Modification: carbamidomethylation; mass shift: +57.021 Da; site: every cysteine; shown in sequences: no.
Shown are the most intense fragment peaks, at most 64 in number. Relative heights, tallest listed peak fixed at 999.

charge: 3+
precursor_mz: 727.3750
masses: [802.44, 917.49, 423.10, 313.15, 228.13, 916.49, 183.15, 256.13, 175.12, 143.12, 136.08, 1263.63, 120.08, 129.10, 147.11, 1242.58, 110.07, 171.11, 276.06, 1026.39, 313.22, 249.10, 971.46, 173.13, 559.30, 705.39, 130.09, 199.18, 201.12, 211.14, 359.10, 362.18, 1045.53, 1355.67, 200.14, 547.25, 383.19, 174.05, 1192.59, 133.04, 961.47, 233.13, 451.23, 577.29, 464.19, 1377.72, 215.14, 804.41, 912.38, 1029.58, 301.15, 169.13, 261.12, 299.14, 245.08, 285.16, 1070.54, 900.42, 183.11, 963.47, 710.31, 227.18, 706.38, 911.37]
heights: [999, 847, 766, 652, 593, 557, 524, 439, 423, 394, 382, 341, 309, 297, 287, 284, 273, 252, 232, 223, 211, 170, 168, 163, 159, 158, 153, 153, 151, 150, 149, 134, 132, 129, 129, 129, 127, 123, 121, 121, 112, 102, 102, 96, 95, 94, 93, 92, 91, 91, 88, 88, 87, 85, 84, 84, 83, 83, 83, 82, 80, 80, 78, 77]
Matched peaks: 802.44 [y8] | 917.49 [b10] | 228.13 [b3] | 175.12 [y1] | 143.12 [a2] | 1263.63 [y12] | 120.08 [imm F] | 110.07 [imm H] | 171.11 [b2] | 705.39 [y7] | 1045.53 [y10] | 200.14 [a3] | 383.19 [internal IGPD] | 1192.59 [y11] | 804.41 [b9] | 285.16 [internal GGIG]
Candidates, best first:
1. IGGIGPDGHIAFNEPGSSLVSR (90%)
Mods: none | Elemental formula: C95H150N28O31 | Error: +0.5 ppm | Bond coverage: 9 of 21 | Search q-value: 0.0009 | Peptide ends: one end was not made by the enzyme

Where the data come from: Organisms in this study: Spodoptera frugiperda and Trichoplusia ni. Experimental condition: strain: Sf21; material: cells; extract: tryptic peptides, high pH reversed-phase prefractionated; method: MaxQuant Andromeda peak list, HCD FTMS. The sample was digested using trypsin. The peak lists were processed by MaxQuant, which moves fragments of known charge to their 1+ m/z.